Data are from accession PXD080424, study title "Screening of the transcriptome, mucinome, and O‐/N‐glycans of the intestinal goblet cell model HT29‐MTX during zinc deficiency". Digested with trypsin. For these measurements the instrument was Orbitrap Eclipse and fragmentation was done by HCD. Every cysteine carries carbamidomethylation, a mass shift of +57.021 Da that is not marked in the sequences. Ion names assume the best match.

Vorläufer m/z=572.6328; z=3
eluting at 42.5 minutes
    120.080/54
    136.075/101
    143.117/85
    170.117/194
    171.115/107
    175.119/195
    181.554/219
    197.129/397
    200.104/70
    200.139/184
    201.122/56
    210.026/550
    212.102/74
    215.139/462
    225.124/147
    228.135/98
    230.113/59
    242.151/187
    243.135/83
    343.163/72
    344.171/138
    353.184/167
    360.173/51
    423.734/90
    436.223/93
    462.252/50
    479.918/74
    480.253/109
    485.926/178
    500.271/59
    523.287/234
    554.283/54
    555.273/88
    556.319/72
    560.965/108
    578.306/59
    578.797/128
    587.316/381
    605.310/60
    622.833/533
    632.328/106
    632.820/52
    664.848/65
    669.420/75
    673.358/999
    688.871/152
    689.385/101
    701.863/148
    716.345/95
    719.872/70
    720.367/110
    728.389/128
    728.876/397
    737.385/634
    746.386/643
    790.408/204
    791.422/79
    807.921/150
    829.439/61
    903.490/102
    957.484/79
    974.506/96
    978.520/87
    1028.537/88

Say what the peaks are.
175.119 (y1) | 423.734 (y6²⁺) | 974.506 (y7) | 523.287 (y8²⁺) | 587.316 (y9²⁺) | 622.833 (y10²⁺) | 673.358 (y11²⁺) | 737.385 (y12²⁺) | 243.135 (b2) | 500.271 (y3-NH3) | 716.345 (y5-NH3) | 829.439 (y6-NH3) | 957.484 (y7-NH3) | 1028.537 (y8-NH3) | 578.306 (y9-H2O²⁺) | 578.797 (y9-NH3²⁺) | 664.848 (y11-NH3²⁺) | 728.389 (y12-H2O²⁺) | 728.876 (y12-NH3²⁺) | 225.124 (b2-H2O) | 353.184 (b3-H2O) | 215.139 (a2) | 200.104 (internal AQ) | 201.122 (internal LS) | 212.102 (internal QT-H2O) | 230.113 (internal QT) | 242.151 (internal LQ)

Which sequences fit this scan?
- ELQTAQAQLSEWRR, 99%

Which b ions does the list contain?
b2.

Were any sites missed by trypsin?
Missed cleavage count: 1; located after R13.